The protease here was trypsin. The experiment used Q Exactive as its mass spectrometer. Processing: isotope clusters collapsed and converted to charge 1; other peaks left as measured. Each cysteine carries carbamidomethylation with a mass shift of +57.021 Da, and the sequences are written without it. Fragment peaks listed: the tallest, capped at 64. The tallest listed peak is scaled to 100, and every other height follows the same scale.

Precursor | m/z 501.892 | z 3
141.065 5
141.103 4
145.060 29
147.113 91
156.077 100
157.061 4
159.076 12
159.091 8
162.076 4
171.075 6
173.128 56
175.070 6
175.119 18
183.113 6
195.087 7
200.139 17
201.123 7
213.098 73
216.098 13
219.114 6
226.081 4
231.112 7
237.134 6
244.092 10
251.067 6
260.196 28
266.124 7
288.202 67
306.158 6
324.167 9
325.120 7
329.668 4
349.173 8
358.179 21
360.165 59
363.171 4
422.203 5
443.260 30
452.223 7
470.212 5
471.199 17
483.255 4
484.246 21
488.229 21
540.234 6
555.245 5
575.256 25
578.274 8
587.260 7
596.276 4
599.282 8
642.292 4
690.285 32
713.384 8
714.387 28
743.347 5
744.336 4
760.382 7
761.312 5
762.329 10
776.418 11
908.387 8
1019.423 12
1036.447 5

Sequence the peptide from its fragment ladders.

The precursor has m/z 501.892 and charge 3+, which gives a neutral mass of 1502.654 Da.

Series: y; read from: C-terminus; start: water plus a proton (19.018):
y1 156.077: +137.059 = H
y2 213.098: +57.021 = G
y3 360.165: +147.067 = F
y4 488.229: +128.064 = Q
y5 575.256: +87.027 = S
y6 690.285: +115.029 = D
y7 761.312: +71.027 = A
y8 908.387: +147.075 = F
y9 1036.447: +128.060 = Q
From the last y ion to the intact peptide (MH+): 467.21 = a stretch that the mass alone does not identify

The b ions, taken from the N-terminus, build up from a proton (1.007):
b2 145.060: +144.053 = possibly G + S (order not shown)
b 596.276: +451.216 = a stretch that the mass alone does not identify
b 743.347: +147.071 = F

The complement of y 1036.447 lies 323.16 from b 145.060: a stretch that the mass alone does not identify

The steps fix [gap 144.053][gap 323.16]QFADSQFGH, where a mass stands for residues that they leave open.

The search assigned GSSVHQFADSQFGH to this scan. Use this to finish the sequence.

- GS: calculated 144.053, observed 144.053
- SVH: calculated 323.159, observed 323.16
Peptide mass: 1502.654 Da (calculated).

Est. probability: 0.99
Peak assignments: 145.060 = b(2) | 156.077 = y(1) | 195.087 = y(2)-H2O | 213.098 = y(2) | 306.158 = internal SVH-H2O | 324.167 = internal SVH | 360.165 = y(3) | 363.171 = b(7)-H2O++ | 452.223 = internal SVHQ | 470.212 = y(4)-H2O | 471.199 = y(4)-NH3 | 488.229 = y(4) | 575.256 = y(5) | 578.274 = b(6)-H2O | 587.260 = y(10)++ | 596.276 = b(6) | 690.285 = y(6) | 743.347 = b(7) | 761.312 = y(7) | 908.387 = y(8) | 1019.423 = y(9)-NH3 | 1036.447 = y(9)